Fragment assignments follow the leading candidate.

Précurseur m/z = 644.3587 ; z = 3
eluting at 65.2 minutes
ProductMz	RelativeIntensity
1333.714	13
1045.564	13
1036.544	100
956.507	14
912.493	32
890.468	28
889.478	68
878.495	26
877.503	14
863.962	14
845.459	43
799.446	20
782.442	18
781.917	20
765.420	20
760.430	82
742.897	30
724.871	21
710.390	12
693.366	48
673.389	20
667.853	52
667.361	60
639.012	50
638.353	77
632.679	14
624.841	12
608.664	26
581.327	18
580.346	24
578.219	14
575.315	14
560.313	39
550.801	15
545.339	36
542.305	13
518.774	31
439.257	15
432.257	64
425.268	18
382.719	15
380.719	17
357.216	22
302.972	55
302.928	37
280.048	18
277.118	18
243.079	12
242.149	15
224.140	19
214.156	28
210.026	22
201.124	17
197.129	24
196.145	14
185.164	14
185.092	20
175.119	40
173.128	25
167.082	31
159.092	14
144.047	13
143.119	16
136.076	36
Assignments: y1 +R at 175.12, y3 +KE at 432.26, y4 +Q at 560.31, y5 +L at 673.39, y6 +S at 760.43, y6^2+ at 380.72, y7 +E at 889.48, y8 +F at 1036.54, y8^2+ at 518.77, y9^2+ +I at 575.32, y11 +PS at 1333.71, y11^2+ at 667.36, y12^2+ +D at 724.87, y14^2+ +KL at 845.46, b2 +QL at 242.15, b7 at 782.44, y4-H2O at 542.31, b2-H2O at 224.14, b5-H2O at 580.35, b5-NH3 at 581.33, b7-NH3 at 765.42, b7-H2O^2+ at 382.72, b8-H2O at 877.50, b8-NH3 at 878.50, b8-H2O^2+ at 439.26, a2 at 214.16, precursor-H2O^3+ at 638.35, int(PS-H2O) at 167.08, int(SI-CO) at 173.13, int(PS) at 185.09, int(SI) at 201.12, int(FE) at 277.12, int(KLD) at 357.22
Suggested sequence: QLKLDPSIFESLQKER, probability 99%
PTMs: none
Molecular formula: C86H143N23O27
Theoretical neutral mass: 1930.0524 Da
Precursor error: +1.0 ppm
Protein: RuvB-like 1 (RUVBL1, Q9Y265)
Position in protein: 169-184
Taxon: Homo sapiens
Order not shown by the fragments: Q1-L2, K3-L4, P6-S7, K14-E15

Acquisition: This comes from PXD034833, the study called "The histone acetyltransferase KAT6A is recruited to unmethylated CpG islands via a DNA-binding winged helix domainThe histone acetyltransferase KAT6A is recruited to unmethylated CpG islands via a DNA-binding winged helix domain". The sample analysed here came from Homo sapiens. Enzymatic digestion was performed using trypsin. Mass spectrometer Q Exactive HF, fragmentation HCD.